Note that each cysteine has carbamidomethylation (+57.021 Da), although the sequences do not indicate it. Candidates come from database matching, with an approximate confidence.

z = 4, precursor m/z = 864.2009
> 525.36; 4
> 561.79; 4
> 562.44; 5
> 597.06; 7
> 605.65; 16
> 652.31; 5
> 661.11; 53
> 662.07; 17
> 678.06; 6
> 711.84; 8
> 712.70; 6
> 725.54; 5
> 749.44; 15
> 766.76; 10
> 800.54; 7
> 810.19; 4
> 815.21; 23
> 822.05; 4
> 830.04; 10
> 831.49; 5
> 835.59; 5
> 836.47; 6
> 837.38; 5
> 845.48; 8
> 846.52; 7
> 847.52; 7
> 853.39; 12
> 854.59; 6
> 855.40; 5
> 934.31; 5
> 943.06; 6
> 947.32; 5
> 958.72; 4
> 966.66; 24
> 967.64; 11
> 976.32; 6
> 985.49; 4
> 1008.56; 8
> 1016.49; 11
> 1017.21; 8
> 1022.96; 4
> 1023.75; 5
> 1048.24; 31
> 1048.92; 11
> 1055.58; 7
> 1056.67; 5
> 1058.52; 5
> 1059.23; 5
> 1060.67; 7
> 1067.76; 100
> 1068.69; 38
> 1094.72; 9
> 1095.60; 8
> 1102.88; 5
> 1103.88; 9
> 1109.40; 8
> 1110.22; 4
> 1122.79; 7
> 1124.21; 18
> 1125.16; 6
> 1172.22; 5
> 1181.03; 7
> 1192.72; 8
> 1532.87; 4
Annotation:
525.36,y4
725.54,y6
853.39,y7
1094.72,y9
947.32,y18^2+
1067.76,y21^2+
1048.24,y30^3+
1055.58,b10
1192.72,b11
661.11,b12^2+
810.19,b16^2+
845.48,b17^2+
1016.49,b21^2+
711.84,b22^3+
1124.21,b23^2+
835.59,y7-H2O
966.66,y8 or b20^2+
1056.67,b10 13C
Match: KALPNSTIMVHQPSGGAGGQVTDIQIQAEHLQK
Match confidence: near certain, 99%
Alternatives: -
Chemical formula: C148H245N45O48S; Monoisotopic mass: 3452.7834 Da; Intensity explained: 46%; Backbone bonds with an ion: 14 of 32; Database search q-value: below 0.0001; Measured neutral mass: 3452.774 Da

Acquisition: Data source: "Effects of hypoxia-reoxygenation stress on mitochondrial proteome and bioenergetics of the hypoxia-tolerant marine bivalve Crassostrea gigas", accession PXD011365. In terms of species, the sample is from Magallana gigas. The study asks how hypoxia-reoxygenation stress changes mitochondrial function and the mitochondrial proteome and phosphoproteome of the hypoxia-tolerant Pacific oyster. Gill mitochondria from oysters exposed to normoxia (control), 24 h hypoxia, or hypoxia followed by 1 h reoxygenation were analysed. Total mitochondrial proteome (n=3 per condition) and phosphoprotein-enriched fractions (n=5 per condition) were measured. Experimental condition: material: gill mitochondria; extract: phosphoprotein-enriched mitochondrial proteins. Digested with trypsin. Fragment tolerance: 0.5 m/z.